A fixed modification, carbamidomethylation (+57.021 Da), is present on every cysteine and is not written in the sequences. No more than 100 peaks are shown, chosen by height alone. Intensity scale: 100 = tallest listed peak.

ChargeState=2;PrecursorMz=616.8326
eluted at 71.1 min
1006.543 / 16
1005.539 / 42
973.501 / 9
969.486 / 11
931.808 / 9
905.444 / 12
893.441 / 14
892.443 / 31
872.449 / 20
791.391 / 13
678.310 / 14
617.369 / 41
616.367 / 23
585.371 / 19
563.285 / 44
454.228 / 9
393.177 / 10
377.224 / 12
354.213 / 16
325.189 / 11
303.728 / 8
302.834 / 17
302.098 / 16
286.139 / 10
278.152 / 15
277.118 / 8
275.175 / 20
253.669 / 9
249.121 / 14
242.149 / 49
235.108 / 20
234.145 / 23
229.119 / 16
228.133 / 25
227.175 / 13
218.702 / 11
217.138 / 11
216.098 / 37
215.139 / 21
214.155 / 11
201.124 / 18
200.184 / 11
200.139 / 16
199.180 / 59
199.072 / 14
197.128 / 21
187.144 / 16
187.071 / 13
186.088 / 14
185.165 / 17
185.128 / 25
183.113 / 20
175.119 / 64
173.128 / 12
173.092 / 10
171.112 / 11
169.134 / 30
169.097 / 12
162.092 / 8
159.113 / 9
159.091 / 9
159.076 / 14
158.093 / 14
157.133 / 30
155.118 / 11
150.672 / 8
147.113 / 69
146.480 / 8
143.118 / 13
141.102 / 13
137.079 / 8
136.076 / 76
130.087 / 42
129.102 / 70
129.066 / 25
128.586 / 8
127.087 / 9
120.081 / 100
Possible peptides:
- AGLVTIDGEMVK - high
Formula: C53H93N13O18S | Theoretical neutral mass: 1231.6482 Da | Error: +2.0 ppm | Share of listed intensity explained: 26% | Backbone bonds with an ion: 8 of 11 | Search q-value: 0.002 | Source protein: Pseudouridine synthase (rsuA, B4ET95) | Residues: 24-35 | Observed mass: 1231.651 Da | Order taken from the database: A1-G2, G8-E9, M10-V11
What each peak is:
- 147.113: y1
- 377.224: y3
- 563.285: y5
- 678.310: y6
- 791.391: y7
- 892.443: y8
- 129.066: b2
- 242.149: b3
- 129.102: y1-H2O
- 130.087: y1-NH3
- 973.501: y9-H2O
- 214.155: a3
- 286.139: internal-IDG
- 302.098: internal-DGE
- 893.441: y8 13C

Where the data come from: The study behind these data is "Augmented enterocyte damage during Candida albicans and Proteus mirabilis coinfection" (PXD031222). The study covers Candida albicans and Proteus mirabilis HI4320. The sample: strain: HI4320; medium: KBM cell culture medium; treatment: none (unconditioned medium); time: 5 h. The enzyme used for digestion was trypsin. Acquired on Q Exactive HF.